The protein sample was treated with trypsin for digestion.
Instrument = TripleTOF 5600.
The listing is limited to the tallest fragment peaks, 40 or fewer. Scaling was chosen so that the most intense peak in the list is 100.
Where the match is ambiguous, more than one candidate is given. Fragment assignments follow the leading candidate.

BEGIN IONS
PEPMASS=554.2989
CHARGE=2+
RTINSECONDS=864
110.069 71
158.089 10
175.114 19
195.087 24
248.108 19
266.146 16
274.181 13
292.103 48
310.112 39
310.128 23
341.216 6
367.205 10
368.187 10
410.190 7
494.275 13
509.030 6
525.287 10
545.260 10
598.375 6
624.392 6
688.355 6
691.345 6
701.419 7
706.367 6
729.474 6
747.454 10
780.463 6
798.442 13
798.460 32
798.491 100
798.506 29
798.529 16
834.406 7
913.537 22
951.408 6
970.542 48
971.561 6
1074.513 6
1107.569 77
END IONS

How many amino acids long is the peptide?
The peptide is 10 residues long.

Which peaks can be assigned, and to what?
274.181 (y2), 701.419 (y6), 798.491 (y7), 970.542 (y9), 195.087 (b2), 310.112 (b3), 834.406 (b8), 158.089 (y1-NH3), 780.463 (y7-H2O), 292.103 (b3-H2O), 688.355 (b7-H2O), 341.216 (VLQ internal), 110.069 (imm H)

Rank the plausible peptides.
{"HGDPSVLQVR": "very strong"}

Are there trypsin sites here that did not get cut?
It has none.

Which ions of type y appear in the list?
y2, y6, y7 and y9.